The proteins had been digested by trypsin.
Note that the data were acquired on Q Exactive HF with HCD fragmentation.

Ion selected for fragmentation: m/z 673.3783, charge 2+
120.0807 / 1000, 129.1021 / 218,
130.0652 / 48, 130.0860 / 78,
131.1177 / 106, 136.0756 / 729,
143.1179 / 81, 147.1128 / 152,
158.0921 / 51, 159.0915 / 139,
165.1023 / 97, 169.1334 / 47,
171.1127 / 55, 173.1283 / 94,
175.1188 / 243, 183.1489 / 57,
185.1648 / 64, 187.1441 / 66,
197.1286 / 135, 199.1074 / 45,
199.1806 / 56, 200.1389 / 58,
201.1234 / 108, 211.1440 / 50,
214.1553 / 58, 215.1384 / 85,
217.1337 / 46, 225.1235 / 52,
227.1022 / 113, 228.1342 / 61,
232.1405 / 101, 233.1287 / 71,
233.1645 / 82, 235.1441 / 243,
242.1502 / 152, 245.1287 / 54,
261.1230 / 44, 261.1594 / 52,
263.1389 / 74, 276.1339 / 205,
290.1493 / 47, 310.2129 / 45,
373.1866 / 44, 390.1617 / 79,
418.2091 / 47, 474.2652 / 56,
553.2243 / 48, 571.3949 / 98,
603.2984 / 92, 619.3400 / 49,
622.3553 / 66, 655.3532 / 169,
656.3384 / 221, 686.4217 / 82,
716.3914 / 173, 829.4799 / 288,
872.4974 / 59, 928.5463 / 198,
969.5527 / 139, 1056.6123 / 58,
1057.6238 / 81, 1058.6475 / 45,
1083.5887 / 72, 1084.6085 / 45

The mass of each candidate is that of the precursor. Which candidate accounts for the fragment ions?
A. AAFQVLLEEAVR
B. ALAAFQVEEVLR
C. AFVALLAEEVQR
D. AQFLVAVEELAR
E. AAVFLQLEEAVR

Option A. Matches (b and y ions) = 10 for A, 3 for B, 2 for C, 2 for D and 6 for E.

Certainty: very high, 99%
Annotated peaks: 120.0807: immonium F | 158.0921: y1-17 | 175.1188: y1 | 290.1493: b3 | 418.2091: b4 | 474.2652: y4 | 603.2984: y5 | 716.3914: y6 | 829.4799: y7 | 872.4974: b8 | 928.5463: y8 | 1056.6123: y9